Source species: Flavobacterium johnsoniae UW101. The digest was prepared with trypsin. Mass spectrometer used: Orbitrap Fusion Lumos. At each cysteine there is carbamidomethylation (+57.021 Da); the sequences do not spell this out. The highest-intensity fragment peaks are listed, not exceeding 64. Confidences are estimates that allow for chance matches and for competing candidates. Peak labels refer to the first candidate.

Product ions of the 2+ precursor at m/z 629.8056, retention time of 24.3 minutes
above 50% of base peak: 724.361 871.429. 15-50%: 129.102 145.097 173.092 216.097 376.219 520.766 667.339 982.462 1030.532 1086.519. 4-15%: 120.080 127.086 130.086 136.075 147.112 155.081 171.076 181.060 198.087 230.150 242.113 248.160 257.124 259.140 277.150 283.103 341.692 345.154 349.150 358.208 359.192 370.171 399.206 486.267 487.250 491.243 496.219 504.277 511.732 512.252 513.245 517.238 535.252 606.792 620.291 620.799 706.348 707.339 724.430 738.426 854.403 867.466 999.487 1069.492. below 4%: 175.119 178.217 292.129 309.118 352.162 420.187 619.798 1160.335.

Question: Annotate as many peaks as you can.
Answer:
147.112,y_1 +K
248.160,y_2 +T
376.219,y_3 +Q
504.277,y_4 +Q
667.339,y_5 +Y
724.361,y_6 +G
871.429,y_7 +F
999.487,y_8 +Q
1086.519,y_9 +S
173.092,b_2 +AT
535.252,b_5 +SQF
129.102,y_1-H2O
130.086,y_1-NH3
230.150,y_2-H2O
358.208,y_3-H2O
359.192,y_3-NH3
486.267,y_4-H2O
487.250,y_4-NH3
706.348,y_6-H2O
707.339,y_6-NH3
854.403,y_7-NH3
982.462,y_8-NH3
491.243,y_8-H2O(2+)
1069.492,y_9-NH3
155.081,b_2-H2O
242.113,b_3-H2O
370.171,b_4-H2O
517.238,b_5-H2O
145.097,a_2
620.799,parent-H2O(2+)
198.087,int(SQ-H2O)
216.097,int(SQ)
257.124,int(QQ)
292.129,int(YQ)
349.150,int(GYQ)
420.187,int(YQQ)
496.219,int(QFGY)
120.080,F immonium
136.075,Y immonium

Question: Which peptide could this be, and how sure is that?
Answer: ATSQFGYQQTK (prob. 99%)

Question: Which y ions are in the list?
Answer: y1, y2, y3, y4, y5, y6, y7, y8 and y9.